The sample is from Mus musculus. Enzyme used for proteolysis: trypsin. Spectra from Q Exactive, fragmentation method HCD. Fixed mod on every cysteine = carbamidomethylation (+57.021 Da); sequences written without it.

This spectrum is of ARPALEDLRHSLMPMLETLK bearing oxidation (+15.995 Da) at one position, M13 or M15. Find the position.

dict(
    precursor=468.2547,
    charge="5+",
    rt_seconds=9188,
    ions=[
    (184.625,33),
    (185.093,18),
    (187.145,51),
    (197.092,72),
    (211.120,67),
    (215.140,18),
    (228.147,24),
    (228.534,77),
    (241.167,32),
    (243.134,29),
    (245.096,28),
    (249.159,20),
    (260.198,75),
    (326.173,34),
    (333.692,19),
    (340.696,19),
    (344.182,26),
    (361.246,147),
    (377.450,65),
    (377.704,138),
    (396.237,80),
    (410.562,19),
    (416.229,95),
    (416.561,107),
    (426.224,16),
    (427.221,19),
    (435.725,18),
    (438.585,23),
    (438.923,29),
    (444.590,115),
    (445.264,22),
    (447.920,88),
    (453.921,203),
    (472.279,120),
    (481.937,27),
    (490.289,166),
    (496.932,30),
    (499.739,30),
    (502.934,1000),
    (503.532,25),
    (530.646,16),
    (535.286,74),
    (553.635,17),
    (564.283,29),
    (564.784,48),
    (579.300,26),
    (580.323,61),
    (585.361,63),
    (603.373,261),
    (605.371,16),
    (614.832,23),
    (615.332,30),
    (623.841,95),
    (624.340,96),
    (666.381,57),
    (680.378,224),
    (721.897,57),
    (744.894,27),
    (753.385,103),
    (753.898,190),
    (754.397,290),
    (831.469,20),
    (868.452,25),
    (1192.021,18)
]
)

The modification must be on M13, not on M15, to fit b13+++ at 502.934, b14+++ at 535.286 and b13++ at 753.898. The answer is M13, corresponding to ARPALEDLRHSLM(+15.99)PMLETLK.

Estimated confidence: confident, 99%
Assigned peaks:
mz,ion
187.145,internal TL-CO
211.120,b2-NH3+
215.140,internal TL
228.147,b2+
243.134,internal LE
245.096,internal M(+15.99)P
260.198,y2+
326.173,internal LET-H2O
344.182,internal LET
361.246,y3+
396.237,b4+
453.921,b12+++
472.279,y4-H2O+
490.289,y4+
502.934,b13+++
535.286,b14+++
580.323,b10++
585.361,y5-H2O+
603.373,y5+
614.832,b11-H2O++
615.332,b11-NH3++
623.841,b11++
624.340,b11++ 13C
680.378,b12++
744.894,b13-H2O++
753.385,b7+
753.898,b13++
754.397,b13++ 13C
831.469,y7+